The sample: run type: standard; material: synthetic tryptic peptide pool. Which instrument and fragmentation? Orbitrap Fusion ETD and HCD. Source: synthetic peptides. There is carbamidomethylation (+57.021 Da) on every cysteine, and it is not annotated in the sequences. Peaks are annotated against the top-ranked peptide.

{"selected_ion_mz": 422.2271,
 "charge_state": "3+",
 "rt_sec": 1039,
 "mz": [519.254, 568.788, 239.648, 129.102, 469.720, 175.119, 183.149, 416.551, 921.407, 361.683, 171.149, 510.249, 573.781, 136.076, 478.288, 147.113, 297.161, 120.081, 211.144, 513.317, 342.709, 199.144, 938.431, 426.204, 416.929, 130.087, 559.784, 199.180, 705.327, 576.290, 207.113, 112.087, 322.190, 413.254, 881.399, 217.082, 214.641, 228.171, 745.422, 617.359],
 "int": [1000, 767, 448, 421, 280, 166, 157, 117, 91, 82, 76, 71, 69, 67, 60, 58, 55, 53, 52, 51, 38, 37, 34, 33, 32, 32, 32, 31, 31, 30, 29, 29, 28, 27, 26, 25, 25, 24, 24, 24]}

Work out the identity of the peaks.
  112.087 Imm-R-NH3
  120.081 Imm-F
  171.149 internal-VV-CO
  175.119 y1
  199.144 internal-VV
  211.144 b2-NH3
  217.082 internal-SE
  228.171 b2
  239.648 y3^2+
  297.161 y4^2+
  361.683 y5^2+
  416.551 precursor-NH3^3+
  426.204 y6^2+
  469.720 y7^2+
  478.288 y3
  510.249 y8-H2O^2+
  519.254 y8^2+
  559.784 y9-H2O^2+
  568.788 y9^2+
  576.290 y4-NH3
  705.327 y5-NH3
  921.407 y7-NH3
  938.431 y7

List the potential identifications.
KVVSEEDFRR
Confidence in the match: 99%

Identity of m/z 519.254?
The peak at m/z 519.254 belongs to y8^2+, i.e. the last 8 residues (VSEEDFRR), charge 2+.

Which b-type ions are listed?
b2.